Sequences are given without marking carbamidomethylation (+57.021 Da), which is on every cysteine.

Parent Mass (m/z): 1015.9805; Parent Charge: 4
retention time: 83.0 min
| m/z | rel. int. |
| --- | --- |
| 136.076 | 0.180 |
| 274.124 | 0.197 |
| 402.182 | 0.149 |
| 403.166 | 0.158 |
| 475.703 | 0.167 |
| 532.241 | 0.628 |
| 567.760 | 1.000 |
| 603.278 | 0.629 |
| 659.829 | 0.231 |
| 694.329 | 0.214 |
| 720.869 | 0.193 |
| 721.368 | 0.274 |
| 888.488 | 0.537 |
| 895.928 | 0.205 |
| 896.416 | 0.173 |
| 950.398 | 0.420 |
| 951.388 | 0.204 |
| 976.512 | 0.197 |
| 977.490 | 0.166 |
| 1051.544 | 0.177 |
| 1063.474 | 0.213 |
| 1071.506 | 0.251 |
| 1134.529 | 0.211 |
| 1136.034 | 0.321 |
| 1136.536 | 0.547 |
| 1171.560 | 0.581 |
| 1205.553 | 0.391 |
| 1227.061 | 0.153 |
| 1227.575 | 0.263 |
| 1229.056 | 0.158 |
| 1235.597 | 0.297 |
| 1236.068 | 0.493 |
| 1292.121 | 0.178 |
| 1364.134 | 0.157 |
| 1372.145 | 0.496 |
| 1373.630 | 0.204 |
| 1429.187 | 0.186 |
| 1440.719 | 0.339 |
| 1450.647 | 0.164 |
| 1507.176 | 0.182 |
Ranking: {"CPYETAVELAALCLQAELGECELPEHTPELVSEFR": "strong, 85%", "something else": "very weak, 15%"}
Modified residues: only the fixed ones
Molecular formula: C176H274N44O60S3
Calculated mass: 4059.8904 Da
Intensity explained: 47%
Backbone bonds with an ion: 12 of 34
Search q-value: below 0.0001
Precursor neutral mass: 4059.893 Da
Order not fixed by the main ion series: C1-E8, L18-L23, P24-T27, P28-R35
Marked peaks: immonium Y (136.08), int(CLQ) (402.18), int(CEL) (403.17), y12++ (720.87), y12++ isotope (721.37), b8 (950.40), y8 (976.51), b9 (1063.47), y18++ (1071.51), b10 (1134.53), y19++ (1136.03), y19++ isotope (1136.54), y20++ (1171.56), b11 (1205.55), y21-NH3++ (1227.06), y21++ (1235.60), y22++ (1292.12), y23++ (1372.15), y12 (1440.72)

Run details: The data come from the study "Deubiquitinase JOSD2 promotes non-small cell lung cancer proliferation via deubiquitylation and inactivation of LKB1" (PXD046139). The sample derives from Homo sapiens. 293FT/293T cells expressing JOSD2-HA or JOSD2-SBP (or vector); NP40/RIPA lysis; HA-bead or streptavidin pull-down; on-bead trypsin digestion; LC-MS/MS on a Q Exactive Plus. Experimental condition: material: cell lysate affinity pull-down. Proteins were proteolysed with trypsin. The instrument in this experiment was Q Exactive Plus; ions were fragmented by HCD.